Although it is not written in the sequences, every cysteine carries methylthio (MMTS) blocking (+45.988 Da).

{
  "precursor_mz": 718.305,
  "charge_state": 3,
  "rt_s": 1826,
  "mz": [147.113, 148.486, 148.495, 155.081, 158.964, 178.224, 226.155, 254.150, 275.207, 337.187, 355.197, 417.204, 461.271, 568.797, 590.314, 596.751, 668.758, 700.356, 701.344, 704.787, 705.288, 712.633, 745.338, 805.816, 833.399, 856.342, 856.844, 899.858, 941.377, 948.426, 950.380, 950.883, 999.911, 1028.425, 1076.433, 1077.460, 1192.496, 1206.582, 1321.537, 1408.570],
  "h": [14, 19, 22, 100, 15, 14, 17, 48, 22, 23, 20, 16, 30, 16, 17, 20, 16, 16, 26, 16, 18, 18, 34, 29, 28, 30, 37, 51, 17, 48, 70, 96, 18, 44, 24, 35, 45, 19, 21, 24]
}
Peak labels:
ion	m/z
b2	155.081
y17^2+ isotope	950.883
y17^2+	950.380
y16^2+	899.858
b3	254.150
y8	948.426
y10	1192.496
y19^2+	1028.425
y15^2+ isotope	856.844
y9	1077.460
b8	745.338
y4	461.271
y15^2+	856.342
y14^2+	805.816
y7	833.399
y6-NH3	701.344
b11	1076.433
y12	1408.570
b4-H2O	337.187
y2	275.207
y11	1321.537
y10^2+	596.751
b4	355.197
y12^2+ isotope	705.288
parent-NH3^3+	712.633
y18^2+	999.911
y5	590.314
a3	226.155
y17-H2O^2+	941.377
y12^2+	704.787
y7^2+	417.204
y6-H2O	700.356
y1	147.113
Possible peptides: {"PGVTSTSDSEDEDDQEGEKK": "99%"}
Chemical formula: C84H133N23O43
Monoisotopic mass: 2151.8928 Da
Intensity explained: 90%
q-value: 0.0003
Protein match: PC4 and SFRS1-interacting protein (Psip1, Q99JF8)
Protein's organism: Mus musculus
Measured neutral mass: 2151.893 Da

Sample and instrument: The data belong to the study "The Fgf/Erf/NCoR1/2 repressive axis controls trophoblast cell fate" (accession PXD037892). The specimen is from Mus musculus. Sample details: strain: TSGFP trophoblast stem cell line; material: trophoblast stem cells; genotype: Tbl1x-3xFlag overexpression; treatment: PD0325901; dose: 3 µM; extract: anti-FLAG co-immunoprecipitation of nuclear extract, on-bead digest; method: Orbitrap Fusion Lumos. Cleaved with trypsin. The method of fragmentation was HCD.